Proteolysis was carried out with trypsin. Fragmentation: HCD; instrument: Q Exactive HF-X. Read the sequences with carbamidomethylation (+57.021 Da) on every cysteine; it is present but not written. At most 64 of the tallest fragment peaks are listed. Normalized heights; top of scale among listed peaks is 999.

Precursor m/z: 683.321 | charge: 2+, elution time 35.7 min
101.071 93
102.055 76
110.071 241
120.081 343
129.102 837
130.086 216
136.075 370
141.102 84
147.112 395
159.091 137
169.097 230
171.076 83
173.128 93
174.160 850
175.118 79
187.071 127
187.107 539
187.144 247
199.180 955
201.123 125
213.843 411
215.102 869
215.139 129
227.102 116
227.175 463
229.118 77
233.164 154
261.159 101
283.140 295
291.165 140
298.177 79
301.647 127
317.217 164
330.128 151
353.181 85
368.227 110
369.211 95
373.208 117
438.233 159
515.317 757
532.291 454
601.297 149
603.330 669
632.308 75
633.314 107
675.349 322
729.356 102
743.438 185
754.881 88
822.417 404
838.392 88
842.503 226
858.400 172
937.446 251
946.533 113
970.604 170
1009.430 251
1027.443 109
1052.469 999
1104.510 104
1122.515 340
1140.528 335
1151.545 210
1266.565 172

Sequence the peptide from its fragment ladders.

The precursor ion at m/z 683.321 carries charge 2+, so its neutral mass is 1364.627 Da.

With water plus a proton (19.018) as the starting point, the y ladder from the C-terminus reads:
y1 147.112: +128.094 = K
y3 317.217: +170.105 = possibly A + V, or G + L/I (order not shown)
y5 515.317: +198.100 = possibly P + T (order not shown)
y6 675.349: +160.032 = C(+57.02)
y7 822.417: +147.068 = F
y8 937.446: +115.029 = D
y9 1052.469: +115.023 = tentatively D
y10 1151.545: +99.076 = V
y11 1266.565: +115.020 = D
Taking the last y ion from MH+ leaves 99.07 = V

Sequence with mass gaps: VDV(115.023 Da)DFC(198.100 Da)(170.105 Da)K.

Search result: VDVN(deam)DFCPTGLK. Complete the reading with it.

The gap of 115.023 is N(deam), calculated 115.027.
The gap of 198.100 is PT, calculated 198.100.
The gap of 170.105 is GL, calculated 170.106.
Whole peptide: calculated 1364.628 Da, measured 1364.627.

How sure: near certain
Explained peaks: 147.112 [y1] | 317.217 [y3] | 515.317 [y5] | 675.349 [y6] | 822.417 [y7] | 937.446 [y8] | 1052.469 [y9] | 1151.545 [y10] | 1266.565 [y11] | 215.102 [b2] | 129.102 [y1-H2O] | 130.086 [y1-NH3] | 187.107 [a2] | 330.128 [internal-DVN(deam)] | 369.211 [internal-PTGL] | 120.081 [immonium F]